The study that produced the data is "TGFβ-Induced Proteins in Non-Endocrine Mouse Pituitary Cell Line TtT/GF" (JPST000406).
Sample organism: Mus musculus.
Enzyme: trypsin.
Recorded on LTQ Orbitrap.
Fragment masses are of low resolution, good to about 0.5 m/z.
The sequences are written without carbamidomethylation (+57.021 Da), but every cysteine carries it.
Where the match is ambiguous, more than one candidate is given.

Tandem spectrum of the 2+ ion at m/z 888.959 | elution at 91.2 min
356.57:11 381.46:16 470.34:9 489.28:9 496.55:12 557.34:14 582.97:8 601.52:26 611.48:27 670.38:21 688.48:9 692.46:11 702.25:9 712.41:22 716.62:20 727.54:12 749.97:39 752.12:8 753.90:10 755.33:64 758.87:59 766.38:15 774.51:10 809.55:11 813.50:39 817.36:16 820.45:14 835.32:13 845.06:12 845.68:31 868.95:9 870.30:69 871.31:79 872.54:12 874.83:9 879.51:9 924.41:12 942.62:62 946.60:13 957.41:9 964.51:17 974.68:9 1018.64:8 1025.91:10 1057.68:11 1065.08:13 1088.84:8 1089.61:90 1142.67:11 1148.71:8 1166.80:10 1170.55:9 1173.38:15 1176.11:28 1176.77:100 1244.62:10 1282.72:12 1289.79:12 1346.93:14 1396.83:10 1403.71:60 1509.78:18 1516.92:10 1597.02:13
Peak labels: 381.46 y3+; 470.34 b5-H2O+; 496.55 y4+; 601.52 b6+; 611.48 y5+; 670.38 b7-H2O+; 688.48 b7+; 712.41 y6+; 758.87 y14++; 813.50 y7+; 942.62 y8+; 946.60 b9-H2O+; 964.51 b9+; 1089.61 y9+; 1148.71 b11-H2O+; 1166.80 b11+; 1176.77 y10+; 1289.79 y11+; 1346.93 y12+; 1396.83 b13+; 1403.71 y13+; 1516.92 y14+; 1597.02 b15+
Candidates, best first:
* LFIGGLSFETTDDSLR[Label:13C(6)] (high, 99%)
Modifications: a heavy SILAC label on R16; Explained intensity: 48%; Backbone bonds with an ion: 13 of 15; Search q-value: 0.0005